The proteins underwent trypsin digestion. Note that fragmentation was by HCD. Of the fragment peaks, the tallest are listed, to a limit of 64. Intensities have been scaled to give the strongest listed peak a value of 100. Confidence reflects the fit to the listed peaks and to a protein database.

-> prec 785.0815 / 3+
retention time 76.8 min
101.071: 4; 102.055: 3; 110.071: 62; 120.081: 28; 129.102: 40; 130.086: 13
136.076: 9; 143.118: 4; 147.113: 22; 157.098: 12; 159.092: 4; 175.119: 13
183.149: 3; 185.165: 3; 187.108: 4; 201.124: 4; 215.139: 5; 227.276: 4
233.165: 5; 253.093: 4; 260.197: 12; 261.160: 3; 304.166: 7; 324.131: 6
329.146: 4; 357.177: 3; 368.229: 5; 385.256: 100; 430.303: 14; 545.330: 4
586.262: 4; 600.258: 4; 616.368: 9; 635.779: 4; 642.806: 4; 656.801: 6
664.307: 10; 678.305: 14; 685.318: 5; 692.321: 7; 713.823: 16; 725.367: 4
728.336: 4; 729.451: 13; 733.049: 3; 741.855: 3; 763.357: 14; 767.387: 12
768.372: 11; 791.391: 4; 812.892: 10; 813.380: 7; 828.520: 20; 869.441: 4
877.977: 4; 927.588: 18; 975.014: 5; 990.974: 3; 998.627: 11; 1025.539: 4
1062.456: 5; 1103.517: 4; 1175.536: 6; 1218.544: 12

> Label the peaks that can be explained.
{"147.11": "y1", "260.20": "y2", "430.30": "y4", "545.33": "y5", "616.37": "y6", "729.45": "y7", "828.52": "y8", "927.59": "y9", "998.63": "y10", "877.98": "y16++", "975.01": "y18++", "1025.54": "y19++", "733.05": "y20+++", "157.10": "b1", "304.17": "b2", "728.34": "b6", "1103.52": "b9", "1218.54": "b10", "678.31": "b11++", "713.82": "b12++", "763.36": "b13++", "812.89": "b14++", "869.44": "b15++", "990.97": "b18++", "130.09": "y1-NH3", "129.10": "a1", "233.17": "internal-FL-CO", "253.09": "internal-DH", "261.16": "internal-FL", "324.13": "internal-GHE", "357.18": "internal-IADG", "102.06": "immonium E", "110.07": "immonium H", "120.08": "immonium F"}

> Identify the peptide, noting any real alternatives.
(carb)-IFTGHEFLDDHAVVIADGLIK 85%; alternatively another sequence or form 15%